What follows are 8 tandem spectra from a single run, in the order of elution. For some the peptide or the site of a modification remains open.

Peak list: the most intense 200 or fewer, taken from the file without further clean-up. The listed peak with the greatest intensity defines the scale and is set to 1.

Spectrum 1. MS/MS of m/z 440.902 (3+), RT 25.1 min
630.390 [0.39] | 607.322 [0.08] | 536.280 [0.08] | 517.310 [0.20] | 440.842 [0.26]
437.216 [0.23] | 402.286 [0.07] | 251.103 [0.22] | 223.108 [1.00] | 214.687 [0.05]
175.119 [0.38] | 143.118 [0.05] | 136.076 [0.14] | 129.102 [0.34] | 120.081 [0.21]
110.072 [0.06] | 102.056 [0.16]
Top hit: AKAAGVSEAVFDR (high, 90%)
Fragment ions:
- E immonium, 102.056
- F immonium, 120.081
- y1, 175.119
- y3, 437.216
- y4, 536.280
- y5, 607.322

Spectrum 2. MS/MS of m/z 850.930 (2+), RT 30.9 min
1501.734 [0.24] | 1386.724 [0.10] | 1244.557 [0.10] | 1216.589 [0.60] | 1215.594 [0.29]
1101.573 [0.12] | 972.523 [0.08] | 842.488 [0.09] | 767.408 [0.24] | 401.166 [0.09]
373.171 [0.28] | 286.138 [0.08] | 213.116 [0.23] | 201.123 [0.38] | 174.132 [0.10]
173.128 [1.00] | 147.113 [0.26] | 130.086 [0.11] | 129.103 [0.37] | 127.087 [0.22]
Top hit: unknown

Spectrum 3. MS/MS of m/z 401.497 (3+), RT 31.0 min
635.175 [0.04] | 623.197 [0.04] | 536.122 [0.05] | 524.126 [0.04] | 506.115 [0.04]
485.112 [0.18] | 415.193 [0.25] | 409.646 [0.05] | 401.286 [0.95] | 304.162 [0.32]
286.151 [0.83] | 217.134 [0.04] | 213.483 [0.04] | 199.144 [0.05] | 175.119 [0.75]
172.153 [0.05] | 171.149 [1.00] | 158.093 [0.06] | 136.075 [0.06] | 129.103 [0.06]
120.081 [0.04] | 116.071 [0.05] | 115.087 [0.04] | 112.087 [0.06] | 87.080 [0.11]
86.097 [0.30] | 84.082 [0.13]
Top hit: no peptide assigned

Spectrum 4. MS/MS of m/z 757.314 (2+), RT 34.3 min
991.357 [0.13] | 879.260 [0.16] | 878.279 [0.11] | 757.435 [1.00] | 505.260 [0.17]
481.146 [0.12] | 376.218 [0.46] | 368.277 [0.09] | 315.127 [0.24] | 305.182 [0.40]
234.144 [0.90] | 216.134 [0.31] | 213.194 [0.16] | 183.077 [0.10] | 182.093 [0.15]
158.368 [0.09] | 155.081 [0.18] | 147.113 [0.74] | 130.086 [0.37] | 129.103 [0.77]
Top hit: unassigned

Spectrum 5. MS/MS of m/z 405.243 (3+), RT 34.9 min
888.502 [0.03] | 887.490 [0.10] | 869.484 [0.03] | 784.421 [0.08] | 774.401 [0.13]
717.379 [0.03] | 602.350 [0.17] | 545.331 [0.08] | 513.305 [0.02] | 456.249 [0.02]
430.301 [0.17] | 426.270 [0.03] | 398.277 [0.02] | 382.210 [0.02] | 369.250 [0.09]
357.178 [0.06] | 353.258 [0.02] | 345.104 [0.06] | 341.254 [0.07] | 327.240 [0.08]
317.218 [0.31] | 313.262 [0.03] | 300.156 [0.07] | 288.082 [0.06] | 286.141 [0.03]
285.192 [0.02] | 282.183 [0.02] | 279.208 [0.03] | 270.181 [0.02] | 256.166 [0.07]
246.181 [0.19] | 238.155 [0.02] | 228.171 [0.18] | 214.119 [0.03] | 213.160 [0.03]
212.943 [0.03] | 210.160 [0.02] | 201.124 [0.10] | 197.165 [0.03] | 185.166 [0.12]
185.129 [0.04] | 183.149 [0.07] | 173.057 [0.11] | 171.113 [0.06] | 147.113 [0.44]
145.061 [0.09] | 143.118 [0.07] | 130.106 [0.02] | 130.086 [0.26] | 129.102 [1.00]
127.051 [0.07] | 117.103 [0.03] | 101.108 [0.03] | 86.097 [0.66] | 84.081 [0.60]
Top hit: no confident match

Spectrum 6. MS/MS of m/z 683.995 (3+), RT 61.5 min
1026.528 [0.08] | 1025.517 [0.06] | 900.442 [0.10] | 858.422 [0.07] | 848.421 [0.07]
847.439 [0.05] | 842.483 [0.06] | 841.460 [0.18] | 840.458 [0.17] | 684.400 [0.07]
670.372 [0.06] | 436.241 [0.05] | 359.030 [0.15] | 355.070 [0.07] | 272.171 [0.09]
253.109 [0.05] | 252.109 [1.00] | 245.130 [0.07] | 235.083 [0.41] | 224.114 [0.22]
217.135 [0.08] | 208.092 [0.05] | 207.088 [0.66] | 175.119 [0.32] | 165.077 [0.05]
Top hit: none found

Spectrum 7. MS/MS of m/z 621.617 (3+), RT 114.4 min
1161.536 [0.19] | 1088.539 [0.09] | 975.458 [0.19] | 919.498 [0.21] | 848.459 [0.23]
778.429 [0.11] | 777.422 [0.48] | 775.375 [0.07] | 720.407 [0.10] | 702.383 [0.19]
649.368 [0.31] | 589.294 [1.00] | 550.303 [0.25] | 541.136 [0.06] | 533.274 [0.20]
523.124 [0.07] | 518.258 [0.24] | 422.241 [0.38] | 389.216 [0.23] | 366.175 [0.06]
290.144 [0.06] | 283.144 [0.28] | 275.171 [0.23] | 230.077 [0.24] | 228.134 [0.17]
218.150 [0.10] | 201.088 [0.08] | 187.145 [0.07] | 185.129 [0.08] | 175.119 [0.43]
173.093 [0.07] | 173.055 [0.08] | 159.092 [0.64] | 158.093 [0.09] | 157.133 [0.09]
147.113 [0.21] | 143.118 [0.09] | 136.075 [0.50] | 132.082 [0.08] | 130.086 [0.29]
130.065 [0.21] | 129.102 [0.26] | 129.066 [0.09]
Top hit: not identified

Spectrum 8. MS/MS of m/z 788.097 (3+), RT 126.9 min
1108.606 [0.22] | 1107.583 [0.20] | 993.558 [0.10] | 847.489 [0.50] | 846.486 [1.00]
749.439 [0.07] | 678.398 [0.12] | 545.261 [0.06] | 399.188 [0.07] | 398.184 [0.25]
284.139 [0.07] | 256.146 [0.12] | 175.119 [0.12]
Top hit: LQLVSFTGMLHAAVLEKYWR (low, 40%)
Fragment ions:
- y1, 175.119
- b8, 846.486
- b8 M+1, 847.489
- y7, 993.558

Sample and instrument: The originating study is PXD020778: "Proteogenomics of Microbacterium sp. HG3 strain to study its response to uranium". Species: Microbacterium sp. Recorded for this sample: strain: HG3. Enzyme: trypsin. Mass spectrometer used: Q Exactive HF.